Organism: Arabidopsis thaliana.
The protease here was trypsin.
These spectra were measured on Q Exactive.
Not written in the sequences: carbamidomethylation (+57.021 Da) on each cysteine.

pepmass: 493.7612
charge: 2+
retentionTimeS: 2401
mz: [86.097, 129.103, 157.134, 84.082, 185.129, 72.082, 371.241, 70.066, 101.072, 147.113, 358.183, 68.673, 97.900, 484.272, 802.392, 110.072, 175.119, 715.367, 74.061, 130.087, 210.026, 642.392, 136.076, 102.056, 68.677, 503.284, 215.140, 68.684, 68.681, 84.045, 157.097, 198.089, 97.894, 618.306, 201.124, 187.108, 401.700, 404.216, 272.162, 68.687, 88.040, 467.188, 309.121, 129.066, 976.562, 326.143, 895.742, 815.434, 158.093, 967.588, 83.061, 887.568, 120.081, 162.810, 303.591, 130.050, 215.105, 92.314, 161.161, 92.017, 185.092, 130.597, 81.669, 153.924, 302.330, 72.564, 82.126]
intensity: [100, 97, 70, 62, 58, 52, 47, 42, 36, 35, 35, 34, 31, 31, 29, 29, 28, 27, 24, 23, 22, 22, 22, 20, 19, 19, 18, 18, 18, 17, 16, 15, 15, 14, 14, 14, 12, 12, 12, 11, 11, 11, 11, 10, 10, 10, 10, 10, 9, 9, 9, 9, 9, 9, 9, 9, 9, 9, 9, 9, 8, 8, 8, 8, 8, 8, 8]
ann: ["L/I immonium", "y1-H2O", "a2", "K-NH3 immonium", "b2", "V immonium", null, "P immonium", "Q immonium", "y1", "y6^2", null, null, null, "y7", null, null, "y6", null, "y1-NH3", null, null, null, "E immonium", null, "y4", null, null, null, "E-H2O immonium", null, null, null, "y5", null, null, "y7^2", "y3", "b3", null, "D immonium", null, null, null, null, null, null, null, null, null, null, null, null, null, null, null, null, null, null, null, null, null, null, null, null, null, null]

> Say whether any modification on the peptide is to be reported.
No, there is none to report.

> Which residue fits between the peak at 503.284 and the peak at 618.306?
The two peaks differ by 115.022; this matches aspartate (D), residue mass 115.027.

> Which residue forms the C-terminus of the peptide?
That is lysine (K).

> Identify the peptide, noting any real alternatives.
#1 ALSPDVQEK - 0.99

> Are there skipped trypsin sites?
No missed cleavages.

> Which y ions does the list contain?
y1, y3, y4, y5, y6 and y7.